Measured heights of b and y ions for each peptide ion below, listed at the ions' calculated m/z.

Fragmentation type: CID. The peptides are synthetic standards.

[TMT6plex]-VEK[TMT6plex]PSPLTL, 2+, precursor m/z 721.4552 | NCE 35
233.150 | 20 (y2)
329.239 | 100 (b1)
443.286 | 90 (y4)
456.800 | 30 (b4++)
458.281 | 210 (b2)
500.316 | 370 (b5++)
548.842 | 80 (b6++)
605.384 | 909 (b7++)
627.371 | 120 (y6)
655.908 | 999 (b8++)
815.539 | 300 (b3)
984.629 | 190 (y7)
999.624 | 170 (b5)
1096.677 | 20 (b6)
1113.672 | 130 (y8)
1209.761 | 20 (b7)

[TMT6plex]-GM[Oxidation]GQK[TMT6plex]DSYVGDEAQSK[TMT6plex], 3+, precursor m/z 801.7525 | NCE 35
287.192 | 37 (b1)
376.276 | 240 (y1)
434.227 | 19 (b2)
463.308 | 314 (y2)
488.786 | 74 (b5++)
491.249 | 19 (b3)
531.785 | 37 (y8++)
546.300 | 999 (b6++)
589.816 | 148 (b7++)
591.366 | 278 (y3)
619.307 | 37 (b4)
656.833 | 37 (y10++)
662.403 | 592 (y4)
671.347 | 500 (b8++)
714.346 | 37 (y11++)
720.881 | 574 (b9++)
749.392 | 259 (b10++)
791.446 | 666 (y5)
806.906 | 204 (b11++)
871.427 | 518 (b12++)
892.975 | 111 (y12++)
906.473 | 278 (y6)
957.004 | 37 (y13++)
963.494 | 740 (y7)
970.975 | 278 (b14++)
985.515 | 166 (y14++)
1014.491 | 111 (b15++)
1059.033 | 37 (y15++)
1062.563 | 222 (y8)
1091.592 | 592 (b6)
1225.626 | 92 (y9)
1312.658 | 629 (y10)
1427.685 | 19 (y11)

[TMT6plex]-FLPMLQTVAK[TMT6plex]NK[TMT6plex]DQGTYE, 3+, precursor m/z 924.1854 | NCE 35
377.239 | 276 (b1)
490.323 | 310 (b2)
587.375 | 34 (b3)
597.251 | 34 (y5)
718.416 | 138 (b4)
770.922 | 69 (y9++)
794.488 | 189 (b10++)
806.441 | 293 (y10++)
831.500 | 138 (b5)
851.510 | 155 (b11++)
855.975 | 69 (y11++)
906.499 | 52 (y12++)
959.559 | 121 (b6)
970.528 | 34 (y13++)
1027.070 | 52 (y14++)
1030.139 | 69 (b12++)
1060.606 | 69 (b7)
1069.536 | 86 (y7)
1087.652 | 396 (b13++)
1092.590 | 34 (y15++)
1141.117 | 999 (y16++)
1151.682 | 34 (b14++)
1159.675 | 52 (b8)
1180.192 | 17 (b15++)
1183.579 | 138 (y8)
1197.659 | 258 (y17++)
1230.712 | 52 (b9)
1540.837 | 52 (y9)
1611.874 | 69 (y10)

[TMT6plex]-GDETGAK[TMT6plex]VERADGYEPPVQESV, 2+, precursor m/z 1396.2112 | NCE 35
402.219 | 20 (b2)
462.219 | 20 (y4)
531.261 | 20 (b3)
632.309 | 20 (b4)
658.341 | 40 (y6)
755.393 | 999 (y7)
760.367 | 20 (b6)
837.902 | 10 (y15++)
844.454 | 280 (b12++)
872.965 | 20 (b13++)
884.436 | 20 (y8)
954.497 | 40 (b14++)
1019.018 | 250 (b15++)
1067.544 | 40 (b16++)
1104.521 | 70 (y10)
1116.071 | 40 (b17++)
1117.625 | 60 (b7)
1131.084 | 70 (y19++)
1165.605 | 150 (b18++)
1195.605 | 150 (y20++)
1216.694 | 70 (b8)
1229.634 | 230 (b19++)
1290.585 | 20 (y12)
1294.156 | 390 (b20++)
1337.672 | 120 (b21++)
1345.736 | 150 (b9)
1446.686 | 120 (y13)
1501.838 | 20 (b10)
1572.875 | 50 (b11)
1575.729 | 30 (y14)
1674.797 | 30 (y15)
1687.901 | 829 (b12)
1907.986 | 50 (b14)

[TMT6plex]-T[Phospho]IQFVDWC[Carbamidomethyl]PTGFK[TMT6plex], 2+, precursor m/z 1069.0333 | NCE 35
376.276 | 90 (y1)
411.184 | 70 (b1)
523.344 | 40 (y2)
524.268 | 30 (b2)
580.366 | 100 (y3)
652.327 | 100 (b3)
681.413 | 80 (y4)
743.374 | 20 (y10++)
778.466 | 470 (y5)
799.395 | 120 (b4)
807.403 | 20 (y11++)
863.945 | 30 (y12++)
898.464 | 230 (b5)
938.497 | 310 (y6)
1013.491 | 629 (b6)
1124.576 | 999 (y7)
1199.570 | 110 (b7)
1239.603 | 370 (y8)
1338.671 | 170 (y9)
1359.601 | 100 (b8)
1485.740 | 180 (y10)
1613.798 | 100 (y11)
1614.723 | 60 (b11)
1726.882 | 150 (y12)
1761.791 | 40 (b12)

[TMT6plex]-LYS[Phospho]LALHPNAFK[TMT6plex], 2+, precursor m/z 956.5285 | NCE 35
343.254 | 40 (b1)
376.276 | 120 (y1)
506.318 | 90 (b2)
523.344 | 70 (y2)
554.294 | 20 (b7++)
594.381 | 50 (y3)
620.374 | 10 (y9++)
659.842 | 20 (b9++)
673.316 | 10 (b3)
695.360 | 10 (b10++)
703.873 | 20 (y10++)
708.424 | 60 (y4)
768.894 | 999 (b11++)
785.405 | 30 (y11++)
786.400 | 50 (b4)
805.477 | 709 (y5)
857.437 | 140 (b5)
942.536 | 170 (y6)
970.521 | 110 (b6)
1055.620 | 110 (y7)
1107.580 | 290 (b7)
1126.657 | 110 (y8)
1239.741 | 110 (y9)
1318.676 | 30 (b9)
1389.713 | 20 (b10)
1406.740 | 20 (y10)
1536.781 | 40 (b11)
1569.803 | 10 (y11)

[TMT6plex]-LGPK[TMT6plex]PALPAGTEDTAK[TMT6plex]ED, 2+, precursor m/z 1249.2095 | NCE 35
400.276 | 10 (b2)
497.328 | 20 (b3)
620.345 | 90 (y3)
652.429 | 40 (b9++)
680.939 | 60 (b10++)
691.382 | 70 (y4)
731.463 | 10 (b11++)
773.894 | 60 (y13++)
792.430 | 589 (y5)
795.985 | 10 (b12++)
822.420 | 10 (y14++)
853.498 | 130 (b13++)
854.586 | 549 (b4)
904.022 | 40 (b14++)
907.457 | 190 (y6)
939.540 | 20 (b15++)
951.639 | 30 (b5)
1001.049 | 40 (y15++)
1022.676 | 340 (b6)
1036.500 | 60 (y7)
1049.575 | 140 (y16++)
1078.086 | 539 (y17++)
1118.169 | 529 (b16++)
1135.760 | 889 (b7)
1137.547 | 90 (y8)
1182.691 | 619 (b17++)
1194.569 | 190 (y9)
1232.813 | 40 (b8)
1265.606 | 40 (y10)
1303.850 | 120 (b9)
1360.872 | 40 (b10)
1362.659 | 999 (y11)
1461.919 | 60 (b11)
1475.743 | 110 (y12)
1546.780 | 40 (y13)
1590.962 | 100 (b12)
1643.833 | 559 (y14)
1705.989 | 440 (b13)
1807.037 | 30 (b14)
1878.074 | 60 (b15)

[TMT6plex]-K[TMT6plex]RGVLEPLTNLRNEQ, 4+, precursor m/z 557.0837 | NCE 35
338.239 | 11 (b5+++)
372.268 | 22 (b2++)
381.253 | 271 (b6+++)
387.199 | 43 (y6++)
390.162 | 22 (y3)
413.604 | 640 (b7+++)
437.723 | 76 (y7++)
451.299 | 999 (b8+++)
484.982 | 771 (b9+++)
494.265 | 11 (y8++)
506.855 | 33 (b5++)
522.996 | 239 (b10+++)
542.791 | 87 (y9++)
546.263 | 261 (y4)
546.969 | 43 (y14+++)
571.377 | 315 (b6++)
607.312 | 33 (y10++)
612.724 | 141 (b12+++)
619.903 | 76 (b7++)
650.739 | 109 (b13+++)
659.347 | 130 (y5)
663.854 | 11 (y11++)
676.445 | 576 (b8++)
693.753 | 239 (b14+++)
726.969 | 163 (b9++)
773.390 | 217 (y6)
783.990 | 239 (b10++)
840.532 | 11 (b11++)
874.438 | 206 (y7)
1084.575 | 11 (y9)

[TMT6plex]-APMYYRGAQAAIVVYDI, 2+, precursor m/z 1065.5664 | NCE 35
301.207 | 10 (b1)
410.192 | 10 (y3)
509.261 | 10 (y4)
529.301 | 10 (b3)
608.329 | 10 (y5)
634.326 | 10 (b9++)
669.845 | 90 (b10++)
692.364 | 30 (b4)
705.364 | 400 (b11++)
721.413 | 30 (y6)
761.906 | 490 (b12++)
792.450 | 10 (y7)
801.420 | 10 (y14++)
811.440 | 989 (b13++)
855.427 | 40 (b5)
860.974 | 909 (b14++)
863.487 | 60 (y8)
866.940 | 50 (y15++)
915.466 | 90 (y16++)
942.506 | 380 (b15++)
991.546 | 110 (y9)
1000.019 | 999 (b16++)
1011.528 | 60 (b6)
1119.604 | 10 (y11)
1139.587 | 30 (b8)
1267.646 | 40 (b9)
1275.706 | 20 (y12)
1338.683 | 60 (b10)
1409.720 | 60 (b11)
1438.769 | 20 (y13)
1522.804 | 90 (b12)
1601.832 | 20 (y14)
1621.872 | 70 (b13)
1720.941 | 20 (b14)
1829.925 | 130 (y16)

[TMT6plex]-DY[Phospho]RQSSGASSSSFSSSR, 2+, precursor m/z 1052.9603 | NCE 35
345.197 | 210 (b1)
349.183 | 10 (y3)
436.215 | 30 (y4)
530.239 | 10 (y11++)
583.283 | 70 (y5)
588.227 | 20 (b2)
670.315 | 50 (y6)
744.328 | 40 (b3)
757.348 | 60 (y7)
759.351 | 20 (y15++)
835.356 | 20 (b13++)
844.380 | 120 (y8)
872.386 | 290 (b4)
880.865 | 999 (y16++)
931.412 | 110 (y9)
959.419 | 50 (b5)
965.905 | 120 (b16++)
1002.449 | 80 (y10)
1059.470 | 60 (y11)
1103.472 | 20 (b7)
1146.502 | 80 (y12)
1174.509 | 60 (b8)
1233.534 | 60 (y13)
1261.541 | 30 (b9)
1361.593 | 30 (y14)
1760.724 | 240 (y16)

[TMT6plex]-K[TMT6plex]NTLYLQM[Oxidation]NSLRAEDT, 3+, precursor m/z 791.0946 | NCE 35
401.763 | 333 (b3++)
458.305 | 777 (b4++)
539.837 | 999 (b5++)
591.273 | 222 (y5)
596.379 | 666 (b6++)
660.408 | 777 (b7++)
701.471 | 222 (b2)
704.357 | 222 (y6)
733.926 | 111 (b8++)
802.519 | 111 (b3)
834.463 | 222 (b10++)
891.005 | 111 (b11++)
905.432 | 222 (y8)
915.603 | 111 (b4)
969.056 | 222 (b12++)
1052.468 | 222 (y9)
1069.096 | 333 (b14++)
1078.666 | 222 (b5)
1126.609 | 111 (b15++)
1180.526 | 111 (y10)
1191.750 | 111 (b6)
1293.610 | 111 (y11)

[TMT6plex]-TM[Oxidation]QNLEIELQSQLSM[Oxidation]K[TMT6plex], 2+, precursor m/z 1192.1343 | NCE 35
610.343 | 500 (y3)
833.439 | 500 (b5)
938.518 | 999 (y6)
962.481 | 999 (b6)
1066.576 | 500 (y7)
1075.566 | 999 (b7)
1179.661 | 500 (y8)
1204.608 | 500 (b8)
1308.703 | 999 (y9)
1317.692 | 500 (b9)
1421.787 | 500 (y10)
1445.751 | 500 (b10)
1550.830 | 999 (y11)

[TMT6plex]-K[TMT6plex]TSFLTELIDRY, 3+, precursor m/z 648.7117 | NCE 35
227.108 | 20 (y3++)
338.182 | 255 (y2)
344.742 | 39 (b2++)
388.258 | 176 (b3++)
453.209 | 59 (y3)
461.792 | 353 (b4++)
511.779 | 39 (y8++)
518.334 | 372 (b5++)
566.293 | 157 (y4)
568.858 | 294 (b6++)
585.314 | 98 (y9++)
587.428 | 39 (b1)
628.830 | 78 (y10++)
633.379 | 999 (b7++)
679.377 | 196 (y5)
689.921 | 548 (b8++)
746.463 | 235 (b9++)
803.976 | 901 (b10++)
808.420 | 78 (y6)
882.027 | 20 (b11++)
909.468 | 196 (y7)
922.576 | 39 (b4)
1022.552 | 59 (y8)
1169.620 | 98 (y9)
1357.700 | 39 (y11)